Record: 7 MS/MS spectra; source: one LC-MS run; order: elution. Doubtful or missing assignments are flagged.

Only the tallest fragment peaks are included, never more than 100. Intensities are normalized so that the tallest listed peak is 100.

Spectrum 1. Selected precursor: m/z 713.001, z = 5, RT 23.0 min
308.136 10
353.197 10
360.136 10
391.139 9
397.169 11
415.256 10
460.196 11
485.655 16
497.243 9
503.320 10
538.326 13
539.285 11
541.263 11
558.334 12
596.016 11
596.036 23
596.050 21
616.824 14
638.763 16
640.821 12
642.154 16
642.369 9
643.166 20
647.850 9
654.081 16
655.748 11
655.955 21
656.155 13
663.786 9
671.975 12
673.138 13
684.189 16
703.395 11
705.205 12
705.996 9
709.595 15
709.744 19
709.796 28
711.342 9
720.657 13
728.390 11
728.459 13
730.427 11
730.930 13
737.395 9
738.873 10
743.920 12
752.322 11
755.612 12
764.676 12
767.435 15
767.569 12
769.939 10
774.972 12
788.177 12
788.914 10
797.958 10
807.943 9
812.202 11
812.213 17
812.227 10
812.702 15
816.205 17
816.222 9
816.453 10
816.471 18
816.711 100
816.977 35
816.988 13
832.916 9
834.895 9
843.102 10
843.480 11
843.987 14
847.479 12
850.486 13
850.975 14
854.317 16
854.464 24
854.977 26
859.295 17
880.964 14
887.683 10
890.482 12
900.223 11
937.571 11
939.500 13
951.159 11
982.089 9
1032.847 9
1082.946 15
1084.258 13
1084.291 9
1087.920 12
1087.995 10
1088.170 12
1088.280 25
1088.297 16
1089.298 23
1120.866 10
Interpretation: no peptide assigned

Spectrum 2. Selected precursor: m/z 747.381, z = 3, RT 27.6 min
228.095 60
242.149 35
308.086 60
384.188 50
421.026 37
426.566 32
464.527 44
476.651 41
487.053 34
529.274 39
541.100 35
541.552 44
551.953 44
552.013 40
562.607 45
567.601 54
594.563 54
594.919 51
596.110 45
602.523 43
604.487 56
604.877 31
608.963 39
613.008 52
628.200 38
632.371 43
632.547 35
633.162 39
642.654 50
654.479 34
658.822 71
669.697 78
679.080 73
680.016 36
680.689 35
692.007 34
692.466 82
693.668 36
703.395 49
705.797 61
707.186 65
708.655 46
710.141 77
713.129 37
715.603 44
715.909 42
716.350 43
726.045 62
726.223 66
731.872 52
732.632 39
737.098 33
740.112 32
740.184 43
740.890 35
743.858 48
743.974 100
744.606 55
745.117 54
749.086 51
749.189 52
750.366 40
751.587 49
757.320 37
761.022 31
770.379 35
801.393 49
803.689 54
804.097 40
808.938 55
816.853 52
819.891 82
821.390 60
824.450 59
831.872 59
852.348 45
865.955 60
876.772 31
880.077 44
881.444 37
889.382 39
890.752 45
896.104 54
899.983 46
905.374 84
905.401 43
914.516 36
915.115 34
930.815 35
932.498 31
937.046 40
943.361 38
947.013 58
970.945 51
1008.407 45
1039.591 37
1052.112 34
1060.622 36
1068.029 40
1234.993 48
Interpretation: unknown

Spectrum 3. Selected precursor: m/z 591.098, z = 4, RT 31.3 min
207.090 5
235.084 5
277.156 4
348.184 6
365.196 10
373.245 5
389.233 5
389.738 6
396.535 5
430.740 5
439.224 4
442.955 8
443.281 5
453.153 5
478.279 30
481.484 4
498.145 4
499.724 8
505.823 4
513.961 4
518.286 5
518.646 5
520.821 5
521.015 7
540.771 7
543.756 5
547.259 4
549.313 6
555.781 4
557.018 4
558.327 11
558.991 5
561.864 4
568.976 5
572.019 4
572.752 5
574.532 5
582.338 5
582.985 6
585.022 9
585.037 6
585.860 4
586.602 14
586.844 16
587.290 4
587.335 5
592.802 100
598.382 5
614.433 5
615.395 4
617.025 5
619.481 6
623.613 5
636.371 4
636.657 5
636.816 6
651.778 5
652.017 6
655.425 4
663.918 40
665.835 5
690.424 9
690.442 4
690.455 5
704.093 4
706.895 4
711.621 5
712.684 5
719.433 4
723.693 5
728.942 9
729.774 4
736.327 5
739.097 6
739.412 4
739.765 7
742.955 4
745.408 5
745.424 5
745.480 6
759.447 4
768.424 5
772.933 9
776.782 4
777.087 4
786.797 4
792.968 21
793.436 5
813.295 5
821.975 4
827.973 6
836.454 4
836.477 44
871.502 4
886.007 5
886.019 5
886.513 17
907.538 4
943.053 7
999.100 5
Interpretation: HNLLLVSEEPKVKEMVRVLK
Chance of being right: 0.99
Molecular formula: C106H185N29O29S | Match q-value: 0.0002 | Species: Mus musculus
Labelled peaks:
| m/z | ion |
|---|---|
| 614.43 | y5 |
| 745.48 | y6 |
| 373.25 | y6++ |
| 615.40 | y10++ |
| 663.92 | y11++ |
| 442.96 | y11+++ |
| 792.97 | y13++ |
| 836.48 | y14++ |
| 886.01 | y15++ |
| 999.10 | y17++ |
| 704.09 | y18+++ |
| 365.20 | b3 |
| 478.28 | b4 |
| 690.42 | b6 |
| 389.23 | b7++ |
| 518.29 | b9++ |
| 739.10 | b19+++ |
| 719.43 | y12-H2O++ |
| 827.97 | y14-NH3++ |
| 235.08 | b2-NH3 |
| 759.45 | b7-H2O |
| 586.60 | parent-H2O++++ |
| 586.84 | parent-NH3++++ |

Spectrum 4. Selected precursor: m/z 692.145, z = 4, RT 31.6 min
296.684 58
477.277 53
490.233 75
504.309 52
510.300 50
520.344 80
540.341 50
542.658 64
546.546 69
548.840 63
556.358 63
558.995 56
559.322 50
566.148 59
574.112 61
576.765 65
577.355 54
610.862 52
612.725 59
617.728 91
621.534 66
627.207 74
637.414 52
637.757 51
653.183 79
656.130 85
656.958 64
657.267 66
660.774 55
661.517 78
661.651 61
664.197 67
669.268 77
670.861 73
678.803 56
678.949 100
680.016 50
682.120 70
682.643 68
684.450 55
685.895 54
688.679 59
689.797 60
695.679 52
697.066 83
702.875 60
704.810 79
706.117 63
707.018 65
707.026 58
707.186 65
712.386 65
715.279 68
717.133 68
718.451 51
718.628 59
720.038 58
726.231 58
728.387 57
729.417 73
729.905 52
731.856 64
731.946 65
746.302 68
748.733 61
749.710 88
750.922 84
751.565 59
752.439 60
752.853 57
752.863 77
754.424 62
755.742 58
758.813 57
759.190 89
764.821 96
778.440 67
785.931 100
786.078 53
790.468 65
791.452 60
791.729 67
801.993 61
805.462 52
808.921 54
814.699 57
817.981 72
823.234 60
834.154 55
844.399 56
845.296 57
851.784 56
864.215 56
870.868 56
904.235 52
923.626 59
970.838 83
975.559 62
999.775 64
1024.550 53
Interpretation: no confident match

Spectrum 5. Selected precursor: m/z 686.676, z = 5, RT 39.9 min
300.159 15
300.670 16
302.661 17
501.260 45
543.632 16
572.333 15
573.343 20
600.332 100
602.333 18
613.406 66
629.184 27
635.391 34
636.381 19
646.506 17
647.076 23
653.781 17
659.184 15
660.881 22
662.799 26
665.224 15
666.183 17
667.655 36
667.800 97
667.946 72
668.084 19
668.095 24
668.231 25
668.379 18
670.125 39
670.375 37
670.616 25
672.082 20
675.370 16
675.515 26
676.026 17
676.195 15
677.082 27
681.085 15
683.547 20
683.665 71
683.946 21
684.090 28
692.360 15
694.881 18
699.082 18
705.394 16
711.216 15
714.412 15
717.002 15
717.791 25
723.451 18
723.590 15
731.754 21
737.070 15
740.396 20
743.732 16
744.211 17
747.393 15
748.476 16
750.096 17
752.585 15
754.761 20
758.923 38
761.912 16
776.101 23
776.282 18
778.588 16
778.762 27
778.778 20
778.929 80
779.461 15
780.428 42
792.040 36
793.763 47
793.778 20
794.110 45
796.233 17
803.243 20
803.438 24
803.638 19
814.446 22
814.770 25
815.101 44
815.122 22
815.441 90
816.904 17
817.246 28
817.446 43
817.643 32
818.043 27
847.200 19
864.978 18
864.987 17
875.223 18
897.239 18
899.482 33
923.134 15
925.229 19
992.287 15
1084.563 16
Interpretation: no reliable match

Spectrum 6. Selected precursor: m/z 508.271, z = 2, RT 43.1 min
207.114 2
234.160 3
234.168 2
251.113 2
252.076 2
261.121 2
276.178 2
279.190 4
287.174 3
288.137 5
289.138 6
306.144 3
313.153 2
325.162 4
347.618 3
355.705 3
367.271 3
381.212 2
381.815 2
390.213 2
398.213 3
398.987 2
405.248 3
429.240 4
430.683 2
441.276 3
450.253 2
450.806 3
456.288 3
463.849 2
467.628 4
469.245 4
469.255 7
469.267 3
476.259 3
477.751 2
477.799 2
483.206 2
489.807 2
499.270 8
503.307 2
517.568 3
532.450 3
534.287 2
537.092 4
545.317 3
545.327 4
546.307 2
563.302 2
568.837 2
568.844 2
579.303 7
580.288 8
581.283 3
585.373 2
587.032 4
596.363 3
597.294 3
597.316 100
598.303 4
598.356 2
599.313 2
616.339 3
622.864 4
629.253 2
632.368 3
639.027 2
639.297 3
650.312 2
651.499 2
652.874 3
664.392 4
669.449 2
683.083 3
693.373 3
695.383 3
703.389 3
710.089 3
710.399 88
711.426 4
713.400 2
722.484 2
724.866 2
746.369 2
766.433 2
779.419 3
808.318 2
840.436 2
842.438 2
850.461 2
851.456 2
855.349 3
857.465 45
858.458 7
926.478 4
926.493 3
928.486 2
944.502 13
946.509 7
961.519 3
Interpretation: ASFLQRFF
Chance of being right: 0.99
Molecular formula: C50H70N12O11 | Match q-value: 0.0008 | Species: Mus musculus
Labelled peaks:
| m/z | ion |
|---|---|
| 313.15 | y2 |
| 469.26 | y3 |
| 597.32 | y4 |
| 710.40 | y5 |
| 355.71 | y5++ |
| 857.47 | y6 |
| 429.24 | y6++ |
| 944.50 | y7 |
| 306.14 | b3 |
| 703.39 | b6 |
| 850.46 | b7 |
| 579.30 | y4-H2O |
| 580.29 | y4-NH3 |
| 693.37 | y5-NH3 |
| 840.44 | y6-NH3 |
| 926.49 | y7-H2O |
| 288.14 | b3-H2O |
| 499.27 | parent-H2O++ |
| 545.32 | internal FLQR |

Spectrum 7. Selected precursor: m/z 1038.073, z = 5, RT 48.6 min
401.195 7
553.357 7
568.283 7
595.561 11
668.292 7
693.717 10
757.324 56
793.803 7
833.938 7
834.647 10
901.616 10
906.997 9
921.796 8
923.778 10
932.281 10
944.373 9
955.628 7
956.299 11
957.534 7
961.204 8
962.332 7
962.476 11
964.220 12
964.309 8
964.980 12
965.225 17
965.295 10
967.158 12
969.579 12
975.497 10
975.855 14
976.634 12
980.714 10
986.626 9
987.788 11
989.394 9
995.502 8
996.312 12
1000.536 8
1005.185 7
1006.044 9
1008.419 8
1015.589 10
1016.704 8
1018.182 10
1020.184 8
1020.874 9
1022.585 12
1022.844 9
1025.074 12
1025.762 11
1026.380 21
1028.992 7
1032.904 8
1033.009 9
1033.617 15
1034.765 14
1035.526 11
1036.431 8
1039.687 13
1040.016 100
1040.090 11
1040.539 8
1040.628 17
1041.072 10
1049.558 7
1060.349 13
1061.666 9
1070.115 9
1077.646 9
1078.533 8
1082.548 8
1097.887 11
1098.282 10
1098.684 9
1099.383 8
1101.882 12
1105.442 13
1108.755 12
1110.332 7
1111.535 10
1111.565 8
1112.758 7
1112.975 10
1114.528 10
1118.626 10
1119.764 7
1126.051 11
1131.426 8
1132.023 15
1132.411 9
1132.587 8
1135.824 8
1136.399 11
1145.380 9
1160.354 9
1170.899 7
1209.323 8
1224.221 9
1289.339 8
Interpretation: unknown

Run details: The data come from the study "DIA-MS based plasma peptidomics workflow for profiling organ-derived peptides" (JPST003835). In terms of species, the sample is from Mus musculus. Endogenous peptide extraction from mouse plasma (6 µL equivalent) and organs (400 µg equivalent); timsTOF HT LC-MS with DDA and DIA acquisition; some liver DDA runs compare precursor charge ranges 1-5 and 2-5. Experimental condition: material: liver; extract: endogenous peptide extract. The samples were not digested with a protease. Mass spectrometer: timsTOF HT.